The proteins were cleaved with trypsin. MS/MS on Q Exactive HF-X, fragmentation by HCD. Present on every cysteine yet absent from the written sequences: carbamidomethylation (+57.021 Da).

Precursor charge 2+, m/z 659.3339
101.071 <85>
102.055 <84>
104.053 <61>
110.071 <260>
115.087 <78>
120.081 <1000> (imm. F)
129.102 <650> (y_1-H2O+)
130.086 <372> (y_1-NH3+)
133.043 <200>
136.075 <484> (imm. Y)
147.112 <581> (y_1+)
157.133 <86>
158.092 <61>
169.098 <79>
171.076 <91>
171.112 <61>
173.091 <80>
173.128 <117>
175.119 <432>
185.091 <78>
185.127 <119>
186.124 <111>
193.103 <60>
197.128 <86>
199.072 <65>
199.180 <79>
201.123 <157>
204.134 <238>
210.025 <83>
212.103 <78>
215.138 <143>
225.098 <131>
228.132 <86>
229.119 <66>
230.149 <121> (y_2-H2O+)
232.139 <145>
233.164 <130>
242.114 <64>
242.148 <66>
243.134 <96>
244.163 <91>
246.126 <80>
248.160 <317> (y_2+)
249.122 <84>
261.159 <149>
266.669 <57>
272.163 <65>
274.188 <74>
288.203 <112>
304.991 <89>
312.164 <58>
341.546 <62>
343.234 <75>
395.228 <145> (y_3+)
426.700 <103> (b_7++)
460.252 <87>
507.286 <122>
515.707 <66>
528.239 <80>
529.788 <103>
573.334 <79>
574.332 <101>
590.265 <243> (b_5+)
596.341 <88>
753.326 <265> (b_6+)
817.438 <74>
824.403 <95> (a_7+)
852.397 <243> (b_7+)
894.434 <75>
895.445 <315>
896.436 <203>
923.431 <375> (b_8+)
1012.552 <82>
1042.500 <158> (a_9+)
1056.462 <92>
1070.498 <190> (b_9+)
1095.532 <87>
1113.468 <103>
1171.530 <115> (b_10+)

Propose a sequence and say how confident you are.
RGNFDYVAFTK (confidence 0.99)

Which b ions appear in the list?
b5, b6, b7, b8, b9 and b10.

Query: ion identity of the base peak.
Peak m/z 120.081 -> imm. F: the immonium ion of phenylalanine.

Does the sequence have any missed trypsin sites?
Yes; the enzyme missed 1, after R1.